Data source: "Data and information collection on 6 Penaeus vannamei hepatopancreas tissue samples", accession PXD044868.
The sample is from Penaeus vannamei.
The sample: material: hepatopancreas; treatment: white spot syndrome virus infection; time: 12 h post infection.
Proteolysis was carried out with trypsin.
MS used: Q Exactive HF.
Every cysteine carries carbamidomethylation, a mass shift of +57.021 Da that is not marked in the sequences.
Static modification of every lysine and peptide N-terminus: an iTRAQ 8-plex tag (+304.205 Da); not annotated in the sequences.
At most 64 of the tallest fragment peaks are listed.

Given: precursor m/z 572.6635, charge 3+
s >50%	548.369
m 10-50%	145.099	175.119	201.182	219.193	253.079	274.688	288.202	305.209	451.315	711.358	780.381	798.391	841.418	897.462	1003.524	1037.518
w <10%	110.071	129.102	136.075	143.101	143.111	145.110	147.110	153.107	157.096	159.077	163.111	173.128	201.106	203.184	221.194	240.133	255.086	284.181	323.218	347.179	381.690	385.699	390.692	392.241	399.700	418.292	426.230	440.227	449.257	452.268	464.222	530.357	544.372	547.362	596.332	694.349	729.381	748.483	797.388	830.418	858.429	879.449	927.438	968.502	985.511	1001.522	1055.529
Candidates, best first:
#1 SGFDSVASIPK, 99%
Modifications: only the fixed ones
Theoretical neutral mass: 1714.9715 Da
Mass error: -1.7 ppm
Backbone bonds with an ion: 9 of 10
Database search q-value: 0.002
Observed mass: 1714.969 Da
Fragment annotation:
ion	m/z
y1	451.32
y2	548.37
y2^2	274.69
y4	748.48
b1	392.24
b3	596.33
b4	711.36
b5	798.39
b6	897.46
b7	968.50
b8	1055.53
y2-18	530.36
b5-18	780.38
b6-18	879.45
b8-18	1037.52
int. AS	159.08
intact tag	305.21